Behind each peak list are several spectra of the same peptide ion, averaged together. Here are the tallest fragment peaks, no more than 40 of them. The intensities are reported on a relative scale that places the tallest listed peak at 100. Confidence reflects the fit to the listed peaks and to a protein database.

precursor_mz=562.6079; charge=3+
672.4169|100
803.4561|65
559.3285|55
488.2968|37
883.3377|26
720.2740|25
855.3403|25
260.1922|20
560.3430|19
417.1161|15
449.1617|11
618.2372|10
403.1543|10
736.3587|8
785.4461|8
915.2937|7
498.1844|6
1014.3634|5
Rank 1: VGDDEFGYMLADILK, 90%
Chemical formula: C76H116N16O25S | Calculated mass: 1684.8018 Da | Intensity explained: 88% | Cleavages seen: 6 of 14 | Order not fixed by the main ion series: V1-G7, D12-I13, L14-K15
Annotated peaks:
260.1922 y2
417.1161 internal GDDE
449.1617 internal DEFG
488.2968 y4
498.1844 b5-H2O
559.3285 y5
672.4169 y6
720.2740 b7
785.4461 y7-H2O
803.4561 y7
855.3403 a8
883.3377 b8
1014.3634 b9

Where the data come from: The sample comes from Zea mays. Dissociation method: CID.